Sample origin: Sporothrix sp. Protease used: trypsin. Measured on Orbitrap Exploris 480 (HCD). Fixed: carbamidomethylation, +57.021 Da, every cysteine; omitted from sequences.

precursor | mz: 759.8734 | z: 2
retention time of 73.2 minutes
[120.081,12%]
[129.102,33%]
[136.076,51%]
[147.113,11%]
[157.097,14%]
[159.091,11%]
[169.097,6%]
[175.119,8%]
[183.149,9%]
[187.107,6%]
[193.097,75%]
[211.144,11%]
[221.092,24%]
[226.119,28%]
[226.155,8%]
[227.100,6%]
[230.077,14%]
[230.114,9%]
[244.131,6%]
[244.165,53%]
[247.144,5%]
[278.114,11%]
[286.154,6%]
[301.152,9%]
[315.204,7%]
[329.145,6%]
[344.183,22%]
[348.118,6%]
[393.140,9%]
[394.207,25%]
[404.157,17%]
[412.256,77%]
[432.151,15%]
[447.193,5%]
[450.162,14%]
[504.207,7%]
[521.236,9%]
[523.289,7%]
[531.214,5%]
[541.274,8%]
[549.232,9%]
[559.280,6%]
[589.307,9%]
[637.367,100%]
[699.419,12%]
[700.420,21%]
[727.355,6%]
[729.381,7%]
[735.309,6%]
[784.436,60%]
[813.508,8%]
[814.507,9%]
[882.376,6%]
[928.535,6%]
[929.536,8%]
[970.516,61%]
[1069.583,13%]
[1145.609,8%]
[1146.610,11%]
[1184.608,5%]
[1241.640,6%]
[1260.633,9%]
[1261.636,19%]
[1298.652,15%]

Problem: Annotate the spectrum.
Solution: 120.081 = F immonium, 129.102 = y1-H2O, 136.076 = Y immonium, 147.113 = y1, 159.091 = W immonium, 169.097 = int PA, 193.097 = a2, 221.092 = b2, 226.119 = int PQ, 226.155 = y2-H2O, 230.077 = int GGD, 244.165 = y2, 278.114 = b3, 286.154 = int VW, 315.204 = y3, 329.145 = int GGDV, 393.140 = int YGGD, 394.207 = int PQPA, 412.256 = y4, 432.151 = b5-H2O, 450.162 = b5, 521.236 = a6, 523.289 = y5-NH3, 549.232 = b6, 637.367 = y6, 735.309 = b7, 784.436 = y7, 882.376 = b8, 970.516 = y8, 1069.583 = y9, 1184.608 = y10, 1241.640 = y11, 1298.652 = y12

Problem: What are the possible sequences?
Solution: GYGGDVWFPQPAPK 99%

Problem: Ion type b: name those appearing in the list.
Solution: b2, b3, b5, b6, b7 and b8.

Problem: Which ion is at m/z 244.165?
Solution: The peak at m/z 244.165 is the ion y2, which here means the last 2 residues (PK), charge 1+.